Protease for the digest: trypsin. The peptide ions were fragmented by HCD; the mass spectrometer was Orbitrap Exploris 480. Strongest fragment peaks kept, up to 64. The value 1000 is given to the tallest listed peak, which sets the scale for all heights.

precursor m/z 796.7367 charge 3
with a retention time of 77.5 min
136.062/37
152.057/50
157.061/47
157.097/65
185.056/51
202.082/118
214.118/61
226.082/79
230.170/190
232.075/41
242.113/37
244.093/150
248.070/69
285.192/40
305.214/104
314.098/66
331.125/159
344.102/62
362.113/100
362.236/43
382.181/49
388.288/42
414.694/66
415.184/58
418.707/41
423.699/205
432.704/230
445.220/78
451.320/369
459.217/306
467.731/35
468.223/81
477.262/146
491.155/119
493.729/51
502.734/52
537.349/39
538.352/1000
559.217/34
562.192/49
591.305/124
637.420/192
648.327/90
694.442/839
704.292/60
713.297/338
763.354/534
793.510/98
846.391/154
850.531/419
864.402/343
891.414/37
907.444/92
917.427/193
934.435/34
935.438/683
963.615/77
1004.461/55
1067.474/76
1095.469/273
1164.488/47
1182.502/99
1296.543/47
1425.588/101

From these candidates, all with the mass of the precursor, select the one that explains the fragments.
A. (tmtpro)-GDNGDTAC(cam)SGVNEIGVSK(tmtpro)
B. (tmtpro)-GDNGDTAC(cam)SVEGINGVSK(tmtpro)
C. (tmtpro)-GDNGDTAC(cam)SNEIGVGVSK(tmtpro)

Option C. Count of matched b and y ions: 13 for A, 13 for B and 18 for C.

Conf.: very strong, 99%
Fragment assignments: {"y1": 451.320, "y2": 538.352, "y3": 637.420, "y4": 694.442, "y5": 793.510, "y6": 850.531, "y7": 963.615, "b1": 362.236, "b2": 477.262, "b3": 591.305, "b4": 648.327, "b5": 763.354, "b6": 864.402, "b7": 935.438, "b8": 1095.469, "b9": 1182.502, "b10": 1296.543, "b11": 1425.588, "b6-H2O": 846.391, "b7-H2O": 917.427, "b9-H2O": 1164.488, "a7": 907.444, "a8": 1067.474, "GV internal": 157.097, "SN internal": 202.082, "GVG internal": 214.118, "NE-H2O internal": 226.082, "AC(cam) internal": 232.075, "NE internal": 244.093, "C(cam)S internal": 248.070, "SNE internal": 331.125, "C(cam)SN-H2O internal": 344.102, "C(cam)SN internal": 362.113, "C(cam)SNE internal": 491.155, "cleaved tag": 305.214}